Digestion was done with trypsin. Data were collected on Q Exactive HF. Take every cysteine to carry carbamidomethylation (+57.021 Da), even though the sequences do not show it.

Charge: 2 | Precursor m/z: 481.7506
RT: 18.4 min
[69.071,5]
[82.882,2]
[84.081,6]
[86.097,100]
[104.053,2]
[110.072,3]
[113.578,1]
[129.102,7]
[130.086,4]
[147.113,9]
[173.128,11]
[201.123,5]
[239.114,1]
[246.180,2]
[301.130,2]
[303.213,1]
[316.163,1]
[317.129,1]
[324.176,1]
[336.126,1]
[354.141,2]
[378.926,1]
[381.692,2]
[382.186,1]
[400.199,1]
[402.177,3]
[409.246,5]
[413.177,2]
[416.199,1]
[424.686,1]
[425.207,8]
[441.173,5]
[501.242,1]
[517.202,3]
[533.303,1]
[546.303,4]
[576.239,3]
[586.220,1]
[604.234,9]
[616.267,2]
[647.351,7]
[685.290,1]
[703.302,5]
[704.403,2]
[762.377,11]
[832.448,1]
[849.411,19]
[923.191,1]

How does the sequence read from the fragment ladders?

The 2+ precursor at m/z 481.7506 corresponds to a neutral mass of 961.487 Da.

y ladder, starting at 19.018 for water plus a proton, read from the C-terminus:
y1 147.113: +128.095 = K
y2 246.180: +99.067 = V
y3 409.246: +163.066 = Y
y4 546.303: +137.057 = H
y5 647.351: +101.048 = T
y6 762.377: +115.026 = D
y7 849.411: +87.034 = S
Step from the last y ion to MH+: 113.08 = L/I

Sequence matched: ISDTHYVK (theoretical mass 961.487 Da). These steps cannot tell L from I.

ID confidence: firm, 99%
Annotation:
84.081 imm. K-NH3
86.097 imm. L/I
110.072 imm. H
129.102 y1-H2O
130.086 y1-NH3
147.113 y1
173.128 a2
201.123 b2
239.114 int. TH
246.180 y2
301.130 int. HY
324.176 y5++
354.141 int. DTH
381.692 y6++
400.199 int. HYV
402.177 int. THY
409.246 y3
416.199 y7-H2O++
425.207 y7++
441.173 int. SDTH
501.242 int. THYV
517.202 int. DTHY
546.303 y4
647.351 y5
762.377 y6
849.411 y7